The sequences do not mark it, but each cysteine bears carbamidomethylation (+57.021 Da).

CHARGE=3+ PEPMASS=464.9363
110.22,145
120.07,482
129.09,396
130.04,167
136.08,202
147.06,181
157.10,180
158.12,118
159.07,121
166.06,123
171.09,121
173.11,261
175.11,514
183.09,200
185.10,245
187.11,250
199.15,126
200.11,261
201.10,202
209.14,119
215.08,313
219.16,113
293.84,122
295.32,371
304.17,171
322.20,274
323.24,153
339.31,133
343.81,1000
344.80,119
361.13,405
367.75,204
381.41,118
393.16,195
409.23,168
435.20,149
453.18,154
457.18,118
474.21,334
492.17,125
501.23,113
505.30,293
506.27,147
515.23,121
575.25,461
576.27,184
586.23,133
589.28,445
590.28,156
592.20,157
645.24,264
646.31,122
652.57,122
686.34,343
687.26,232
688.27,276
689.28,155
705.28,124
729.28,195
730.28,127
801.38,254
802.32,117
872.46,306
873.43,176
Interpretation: AQALHALLTLGER, 0.99
Mods: none
Matched intensity: 31%
Cleavages seen: 10 of 12
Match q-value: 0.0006
Protein: Integrator complex subunit 4 (IntS4, Q9W3E1)
Position in protein: 270-282
Species: Drosophila melanogaster
Observed mass: 1391.787 Da
Residues the ladder does not order: A1-Q2, A3-L4
Fragment matches: {"157.10": "y1-H2O", "175.11": "y1", "200.11": "b2", "304.17": "y2", "361.13": "y3", "457.18": "y4-NH3", "474.21": "y4", "505.30": "y9²⁺", "575.25": "y5", "576.27": "y5 iso1", "592.20": "b6", "688.27": "y6", "689.28": "y6 iso1", "705.28": "b7", "801.38": "y7 or b8-NH3", "872.46": "y8", "873.43": "y8 iso1"}

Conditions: The study's record names Drosophila melanogaster and Homo sapiens. Conditions of this sample: strain: S2. Proteolysis was carried out with trypsin. Tandem mass spectra were obtained on Orbitrap Fusion. MS2 resolution: low (0.5 m/z tolerance).